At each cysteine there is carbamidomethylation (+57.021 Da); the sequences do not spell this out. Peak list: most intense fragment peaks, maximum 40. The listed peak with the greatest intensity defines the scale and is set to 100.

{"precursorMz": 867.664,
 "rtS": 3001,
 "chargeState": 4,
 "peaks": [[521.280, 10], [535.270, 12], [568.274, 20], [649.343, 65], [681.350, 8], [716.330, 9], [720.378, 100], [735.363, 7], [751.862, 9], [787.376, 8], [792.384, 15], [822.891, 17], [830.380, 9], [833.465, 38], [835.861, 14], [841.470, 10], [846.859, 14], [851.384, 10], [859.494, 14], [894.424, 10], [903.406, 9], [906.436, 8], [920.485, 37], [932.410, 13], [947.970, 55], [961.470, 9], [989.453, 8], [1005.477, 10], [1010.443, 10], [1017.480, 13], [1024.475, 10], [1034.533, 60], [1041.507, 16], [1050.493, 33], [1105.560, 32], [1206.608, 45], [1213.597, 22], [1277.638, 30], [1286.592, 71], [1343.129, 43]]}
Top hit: NTPGAENVIFSTHCQNDLGLATANSLAGAFAGAR + a sodium ion in place of a proton (+21.982 Da) (site open) [40%] or none of these [60%]
Neutral mass: 3466.627 Da
Peak labels: y5 at 521.28, y7 at 649.34, y8 at 720.38, y9 at 833.47, y19 2+ at 906.44, y10 at 920.49, y20-H2O 2+ at 961.47, y11 at 1034.53, y21-H2O 2+ at 1041.51, y21 2+ at 1050.49, y12 at 1105.56, y13 at 1206.61, b12-H2O at 1213.60, y14 at 1277.64, y25 2+ at 1286.59, y26 2+ at 1343.13

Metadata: Organism of origin: Polytomella sp. SAG 198.80. The sample: strain: SAG 198.80; material: cells; medium: HBP medium with butyrate (1 gC/L); time: exponential growth phase. Peptides were produced with trypsin as the protease. Instrument used: Q Exactive HF.